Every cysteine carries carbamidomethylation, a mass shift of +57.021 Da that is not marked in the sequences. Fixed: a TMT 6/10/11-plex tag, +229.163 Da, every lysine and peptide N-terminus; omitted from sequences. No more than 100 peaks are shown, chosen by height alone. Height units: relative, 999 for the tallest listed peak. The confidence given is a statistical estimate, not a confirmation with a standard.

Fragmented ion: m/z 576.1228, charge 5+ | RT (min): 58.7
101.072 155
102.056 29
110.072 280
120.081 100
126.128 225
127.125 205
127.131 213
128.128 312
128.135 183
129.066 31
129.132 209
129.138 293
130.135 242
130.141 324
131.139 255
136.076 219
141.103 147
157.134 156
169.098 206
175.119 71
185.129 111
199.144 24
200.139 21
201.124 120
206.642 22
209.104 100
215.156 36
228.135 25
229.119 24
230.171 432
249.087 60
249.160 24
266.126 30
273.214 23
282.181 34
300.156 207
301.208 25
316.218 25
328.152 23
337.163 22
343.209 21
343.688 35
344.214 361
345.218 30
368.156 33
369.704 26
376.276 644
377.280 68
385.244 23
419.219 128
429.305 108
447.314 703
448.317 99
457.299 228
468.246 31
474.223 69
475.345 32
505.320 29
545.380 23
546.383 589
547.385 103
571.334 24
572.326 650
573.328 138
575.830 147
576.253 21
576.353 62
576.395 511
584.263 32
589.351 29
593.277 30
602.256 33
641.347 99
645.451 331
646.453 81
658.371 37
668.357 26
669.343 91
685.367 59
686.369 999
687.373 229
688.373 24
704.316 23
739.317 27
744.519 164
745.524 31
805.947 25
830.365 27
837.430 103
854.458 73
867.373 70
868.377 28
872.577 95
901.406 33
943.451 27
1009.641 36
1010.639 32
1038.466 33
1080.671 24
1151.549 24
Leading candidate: NIDNPAIADIYTEHAHQVVVAK [high, 99%]
PTMs: only the fixed ones | Monoisotopic mass: 2875.5598 Da | Intensity explained: 84% | Bonds covered: 14 of 21 | Source protein: WD repeat-containing protein 1 (Wdr1, O88342)
Assignments: 101.072 Q immonium, 102.056 E immonium, 110.072 H immonium, 126.128 reporter, 127.125 reporter, 127.131 reporter, 128.128 reporter, 128.135 reporter, 129.132 reporter, 129.138 reporter, 130.135 reporter, 130.141 reporter, 131.139 reporter, 136.076 Y immonium, 141.103 int(PA-CO), 157.134 int(AI-CO), 169.098 int(PA), 185.129 int(AI), 199.144 int(VV), 200.139 int(QV-CO), 201.124 int(ID-CO), 209.104 int(HA), 228.135 int(QV), 229.119 int(ID), 230.171 intact tag, 266.126 int(HQ), 282.181 int(PAI), 300.156 int(IAD), 316.218 a1, 337.163 int(AHQ), 344.214 b1, 345.218 b1 isotope, 368.156 int(TEH), 376.276 y1, 377.280 y1 isotope, 429.305 a2, 447.314 y2, 448.317 y2 isotope, 457.299 b2, 468.246 int(PAIAD), 474.223 int(HAHQ), 505.320 y7++, 546.383 y3, 547.385 y3 isotope, 572.326 b3, 573.328 b3 isotope, 645.451 y4, 646.453 y4 isotope, 658.371 a4, 668.357 b4-H2O, 669.343 b4-NH3, 686.369 b4, 687.373 b4 isotope, 688.373 b4 2nd isotope, 744.519 y5, 745.524 y5 isotope, 805.947 y12++, 837.430 b6-NH3, 854.458 b6, 872.577 y6, 1009.641 y7, 1010.639 y7 isotope, 1080.671 y8

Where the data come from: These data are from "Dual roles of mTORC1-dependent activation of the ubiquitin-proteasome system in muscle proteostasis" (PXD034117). Organism: Mus musculus. Proteins were digested with trypsin. Acquisition instrument: Q Exactive HF.